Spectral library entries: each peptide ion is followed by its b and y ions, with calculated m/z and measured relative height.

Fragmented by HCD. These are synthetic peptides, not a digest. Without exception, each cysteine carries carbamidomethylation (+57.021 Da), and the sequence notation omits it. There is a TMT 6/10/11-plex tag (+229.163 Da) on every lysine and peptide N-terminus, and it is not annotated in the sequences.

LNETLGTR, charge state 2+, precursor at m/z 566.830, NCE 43
175.119	100	y1
276.167	4	y2
333.188	7	y3
343.254	40	b1
446.272	9	y4
457.297	22	b2
547.320	20	y5
586.340	40	b3
676.362	6	y6
687.387	38	b4
790.405	18	y7
800.472	9	b5
857.493	11	b6

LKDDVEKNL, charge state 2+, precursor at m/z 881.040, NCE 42
343.254	24	b1
465.787	16	b4^2
579.842	5	b6^2
603.403	42	y3
700.512	25	b2
709.916	5	y8^2
732.445	15	y4
758.471	11	b7^2
815.539	65	b3
831.514	33	y5
930.566	100	b4
946.541	25	y6
1029.635	11	b5
1061.568	10	y7
1158.677	29	b6
1418.826	8	y8

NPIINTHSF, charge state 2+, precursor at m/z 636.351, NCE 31
166.086	3	y1
253.118	4	y2
344.213	25	b1
390.177	19	y3
441.266	6	b2
491.225	6	y4
510.295	23	b7^2
553.811	49	b8^2
554.350	41	b3
605.268	4	y5
667.434	45	b4
718.352	3	y6
781.477	62	b5
882.525	100	b6
928.489	7	y8
1019.584	2	b7

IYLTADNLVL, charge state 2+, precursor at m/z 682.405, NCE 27
132.102	1	y1
231.170	25	y2
343.254	4	b1
506.318	4	b2
619.402	23	b3
720.449	26	b4
791.486	24	b5
906.513	32	b6
1020.556	100	b7
1021.556	58	y9
1133.640	44	b8

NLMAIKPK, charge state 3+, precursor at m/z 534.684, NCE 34
344.213	26	b1
376.276	16	y1
415.797	21	y3^2
457.297	16	b2
472.339	21	y4^2
473.328	100	y2
507.857	16	y5^2
565.362	74	b6^2
573.378	26	y6^2
588.338	11	b3
629.920	21	y7^2
659.375	16	b4
772.459	11	b5
830.586	5	y3